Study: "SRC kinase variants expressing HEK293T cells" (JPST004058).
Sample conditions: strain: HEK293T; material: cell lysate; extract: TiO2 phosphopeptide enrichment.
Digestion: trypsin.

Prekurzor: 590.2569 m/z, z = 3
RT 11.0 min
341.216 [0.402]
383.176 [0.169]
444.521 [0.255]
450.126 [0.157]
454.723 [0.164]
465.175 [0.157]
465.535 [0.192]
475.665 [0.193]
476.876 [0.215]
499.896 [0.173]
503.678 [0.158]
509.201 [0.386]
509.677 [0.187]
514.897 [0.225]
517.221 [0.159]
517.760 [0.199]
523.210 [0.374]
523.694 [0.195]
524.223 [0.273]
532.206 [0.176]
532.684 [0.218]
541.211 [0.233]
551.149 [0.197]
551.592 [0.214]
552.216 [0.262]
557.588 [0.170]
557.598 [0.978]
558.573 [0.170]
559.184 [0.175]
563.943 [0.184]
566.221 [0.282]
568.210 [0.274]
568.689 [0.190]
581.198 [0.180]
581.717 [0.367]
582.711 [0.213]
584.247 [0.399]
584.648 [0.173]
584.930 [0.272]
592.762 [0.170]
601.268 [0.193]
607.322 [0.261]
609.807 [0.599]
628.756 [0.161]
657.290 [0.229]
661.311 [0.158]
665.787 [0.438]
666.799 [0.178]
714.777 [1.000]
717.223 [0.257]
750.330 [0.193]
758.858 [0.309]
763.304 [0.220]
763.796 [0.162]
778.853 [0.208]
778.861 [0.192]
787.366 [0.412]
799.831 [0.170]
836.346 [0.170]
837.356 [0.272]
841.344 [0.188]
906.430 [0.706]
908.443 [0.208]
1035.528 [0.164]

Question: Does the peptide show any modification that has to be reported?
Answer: Yes, as follows: phosphorylation on S6.

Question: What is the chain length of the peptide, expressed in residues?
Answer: It contains 17 residues.

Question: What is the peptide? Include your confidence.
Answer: PGDGGS[Phospho]PSKPSDHEPPK (confidence 99%)

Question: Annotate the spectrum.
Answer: {"y3": 341.216, "b9-H3PO4^2": 383.176, "y9^2": 517.760, "b6": 551.149, "p-H3PO4^3": 557.598, "int(PSDHE)": 566.221, "b12^2": 581.717, "p-H2O^3": 584.247, "b13-H3PO4^2": 601.268, "y5": 607.322, "y11^2": 609.807, "b14-H3PO4^2": 665.787, "b14^2": 714.777, "b8-H2O": 717.223, "y14^2": 750.330, "y15-H3PO4^2": 758.858, "b15^2": 763.304, "y16-H3PO4^2": 787.366, "y16^2": 836.346, "y8": 906.430}

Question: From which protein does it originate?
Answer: Insulin receptor substrate 4 (IRS4, O14654), residues 867 to 883.

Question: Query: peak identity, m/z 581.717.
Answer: m/z 581.717 corresponds to b12^2, i.e. the first 12 residues (PGDGGSPSKPSD), charge 2+.